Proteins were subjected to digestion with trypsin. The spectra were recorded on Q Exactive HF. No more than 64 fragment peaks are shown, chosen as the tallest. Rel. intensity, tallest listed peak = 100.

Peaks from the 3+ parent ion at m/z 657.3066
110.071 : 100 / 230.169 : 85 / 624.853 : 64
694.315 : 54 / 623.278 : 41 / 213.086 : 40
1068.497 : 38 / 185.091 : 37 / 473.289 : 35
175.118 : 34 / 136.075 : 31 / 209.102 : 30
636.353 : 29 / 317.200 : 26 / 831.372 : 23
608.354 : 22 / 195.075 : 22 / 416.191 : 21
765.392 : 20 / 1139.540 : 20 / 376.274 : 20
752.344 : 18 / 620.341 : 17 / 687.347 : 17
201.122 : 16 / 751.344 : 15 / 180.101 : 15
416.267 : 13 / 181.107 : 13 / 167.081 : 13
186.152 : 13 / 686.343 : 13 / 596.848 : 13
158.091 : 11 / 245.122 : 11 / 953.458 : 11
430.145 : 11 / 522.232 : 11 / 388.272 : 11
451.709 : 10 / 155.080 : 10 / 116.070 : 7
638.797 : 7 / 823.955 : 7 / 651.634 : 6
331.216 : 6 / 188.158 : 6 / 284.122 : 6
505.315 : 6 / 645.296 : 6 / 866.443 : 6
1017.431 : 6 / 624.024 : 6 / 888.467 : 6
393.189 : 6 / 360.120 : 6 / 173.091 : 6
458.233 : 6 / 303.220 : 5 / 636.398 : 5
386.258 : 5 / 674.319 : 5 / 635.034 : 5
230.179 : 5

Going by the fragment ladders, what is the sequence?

A precursor at m/z 657.3066 with charge 3+ means a neutral mass of 1968.898 Da.

The y ions, taken from the C-terminus, build up from water plus a proton (19.018):
y1 175.118: +156.100 = R
y3 393.189: +218.071 = possibly A + M(+15.99), or M + S
y4 522.232: +129.043 = E
y5 623.278: +101.046 = T
y6 694.315: +71.037 = A
y7 831.372: +137.057 = H
y9 1017.431: +186.059 = possibly A + D, or E + G
Beyond the last y ion, up to the whole peptide (MH+): 952.47 = a stretch of undetermined residues

b ladder, read from the N-terminal end, beginning with a proton (1.007):
b1 317.200: +316.193 = S with the terminal +229.16
b2 416.267: +99.067 = V
b3 473.289: +57.022 = G
b4 636.353: +163.064 = Y
b5 765.392: +129.039 = E
b6 866.443: +101.051 = T
b8 1068.497: +202.054 = possibly D + S
b9 1139.540: +71.043 = A

Between the cleavages of b 866.443 and y 1017.431, by the precursor mass: 87.04 = S
Between the cleavages of b 1068.497 and y 1017.431, by the precursor mass: 115.02 = D

So far the sequence reads [TMT6plex]-SVGYETSDAHATE[218.071 Da]R, with masses in place of the unread parts.

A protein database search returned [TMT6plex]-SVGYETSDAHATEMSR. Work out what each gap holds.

Gap 218.071 -> MS (218.073)
Calculated mass 1968.905 Da; observed 1968.898 Da.

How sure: 99%
Peak annotations:
175.118 → y1
393.189 → y3
522.232 → y4
623.278 → y5
694.315 → y6
831.372 → y7
416.191 → y7^2
451.709 → y8^2
1017.431 → y9
317.200 → b1
416.267 → b2
473.289 → b3
636.353 → b4
765.392 → b5
866.443 → b6
1068.497 → b8
1139.540 → b9
638.797 → b10^2
674.319 → b11^2
158.091 → y1-NH3
245.122 → y2-NH3
388.272 → a2
608.354 → a4
651.634 → prec-NH3^3
155.080 → internal AT-H2O
173.091 → internal AT
181.107 → internal AH-CO
209.102 → internal AH
110.071 → immonium H
136.075 → immonium Y
230.169 → intact tag